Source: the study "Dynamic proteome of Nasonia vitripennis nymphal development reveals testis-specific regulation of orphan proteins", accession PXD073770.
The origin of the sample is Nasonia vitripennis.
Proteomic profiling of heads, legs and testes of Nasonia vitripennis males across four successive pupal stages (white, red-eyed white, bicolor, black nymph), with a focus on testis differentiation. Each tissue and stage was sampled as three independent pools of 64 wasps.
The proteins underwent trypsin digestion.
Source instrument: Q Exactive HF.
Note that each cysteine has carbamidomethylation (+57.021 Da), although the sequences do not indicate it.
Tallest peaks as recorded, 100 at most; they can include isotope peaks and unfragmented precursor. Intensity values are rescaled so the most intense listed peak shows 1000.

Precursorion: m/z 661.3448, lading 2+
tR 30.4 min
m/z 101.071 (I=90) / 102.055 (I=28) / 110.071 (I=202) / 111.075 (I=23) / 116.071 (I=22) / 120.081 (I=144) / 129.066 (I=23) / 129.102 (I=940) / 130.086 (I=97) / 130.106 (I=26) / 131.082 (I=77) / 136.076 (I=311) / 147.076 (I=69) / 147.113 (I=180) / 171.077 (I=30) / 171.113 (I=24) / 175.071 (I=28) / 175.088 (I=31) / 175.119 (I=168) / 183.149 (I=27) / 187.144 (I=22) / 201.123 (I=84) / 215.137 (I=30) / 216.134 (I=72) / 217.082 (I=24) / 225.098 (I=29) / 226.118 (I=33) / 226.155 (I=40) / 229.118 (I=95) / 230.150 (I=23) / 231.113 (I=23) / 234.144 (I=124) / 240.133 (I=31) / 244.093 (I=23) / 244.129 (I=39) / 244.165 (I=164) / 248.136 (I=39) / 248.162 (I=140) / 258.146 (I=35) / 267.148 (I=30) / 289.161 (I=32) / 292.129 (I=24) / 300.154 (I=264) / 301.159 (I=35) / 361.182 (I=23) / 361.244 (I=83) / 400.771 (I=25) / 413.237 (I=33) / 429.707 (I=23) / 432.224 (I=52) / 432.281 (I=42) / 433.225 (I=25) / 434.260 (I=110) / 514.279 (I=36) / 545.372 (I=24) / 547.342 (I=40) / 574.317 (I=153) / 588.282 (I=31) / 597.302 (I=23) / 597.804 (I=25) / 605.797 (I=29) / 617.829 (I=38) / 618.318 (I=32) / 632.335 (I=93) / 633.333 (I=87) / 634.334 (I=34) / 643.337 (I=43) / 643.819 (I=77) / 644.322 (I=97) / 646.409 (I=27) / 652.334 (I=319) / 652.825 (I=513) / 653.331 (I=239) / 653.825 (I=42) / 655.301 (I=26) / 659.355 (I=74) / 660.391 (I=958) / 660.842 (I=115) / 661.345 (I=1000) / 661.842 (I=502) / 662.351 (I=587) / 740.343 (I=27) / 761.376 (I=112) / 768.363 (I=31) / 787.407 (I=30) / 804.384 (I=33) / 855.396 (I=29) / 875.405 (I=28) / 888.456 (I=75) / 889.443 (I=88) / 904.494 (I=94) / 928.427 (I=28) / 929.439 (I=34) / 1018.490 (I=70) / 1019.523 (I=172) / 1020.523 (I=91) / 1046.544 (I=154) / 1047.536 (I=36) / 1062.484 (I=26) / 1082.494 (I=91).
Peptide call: SSKDEEVISLSK
Confidence: 99%
Modifications: none
Mass error: -1.7 ppm
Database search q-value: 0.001
Observed mass: 1320.675 Da
Order taken from the database: S9-L10
Annotated peaks: 102.055: immonium E, 129.102: y1-H2O+, 130.086: y1-NH3+, 130.106: y1-H2O+ isotope, 147.076: a2+, 147.113: y1+, 175.071: b2+, 216.134: y2-H2O+, 234.144: y2+, 434.260: y4+, 547.342: y5+, 574.317: y10++, 617.829: y11++, 646.409: y6+, 652.334: precursor-H2O++, 652.825: precursor-NH3++, 653.331: precursor-NH3++ isotope, 661.345: precursor++, 661.842: precursor++ isotope, 904.494: y8+, 1019.523: y9+, 1020.523: y9+ isotope